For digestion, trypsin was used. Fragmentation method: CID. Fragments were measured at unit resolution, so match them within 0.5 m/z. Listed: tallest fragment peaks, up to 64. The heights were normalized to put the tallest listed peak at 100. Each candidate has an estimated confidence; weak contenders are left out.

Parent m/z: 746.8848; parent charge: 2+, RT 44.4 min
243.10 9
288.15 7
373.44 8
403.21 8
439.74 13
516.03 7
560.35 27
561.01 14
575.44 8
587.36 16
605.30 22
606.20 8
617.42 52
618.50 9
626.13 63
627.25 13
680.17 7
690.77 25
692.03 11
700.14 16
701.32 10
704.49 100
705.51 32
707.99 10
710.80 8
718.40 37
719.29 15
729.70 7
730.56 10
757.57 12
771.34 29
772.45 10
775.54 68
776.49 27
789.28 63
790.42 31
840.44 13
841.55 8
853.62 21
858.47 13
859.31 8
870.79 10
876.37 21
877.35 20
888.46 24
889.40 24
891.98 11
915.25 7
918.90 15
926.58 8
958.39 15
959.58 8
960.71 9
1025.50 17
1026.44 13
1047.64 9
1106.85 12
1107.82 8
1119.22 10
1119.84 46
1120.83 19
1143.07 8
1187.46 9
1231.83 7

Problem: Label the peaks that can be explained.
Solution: 617.42 y5; 704.49 y6 +S; 775.54 y7 +A; 888.46 y8 +I; 605.30 b6; 718.40 b7 +I; 789.28 b8 +A; 876.37 b9 +S; 1187.46 b12 +PDV; 516.03 b5-H2O; 587.36 b6-H2O; 771.34 b8-H2O; 858.47 b9-H2O; 606.20 b6 13C; 618.50 y5 13C; 705.51 y6 13C; 719.29 b7 13C; 772.45 b8-H2O 13C; 776.49 y7 13C; 790.42 b8 13C; 859.31 b9-H2O 13C

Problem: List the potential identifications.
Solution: TGEVFAIASPDVMR [0.90]

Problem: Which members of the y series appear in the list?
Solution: y5, y6, y7 and y8.

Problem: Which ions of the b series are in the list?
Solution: b6, b7, b8, b9 and b12.

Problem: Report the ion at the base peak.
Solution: m/z 704.49 is y6: the last 6 residues (SPDVMR), charge 1+.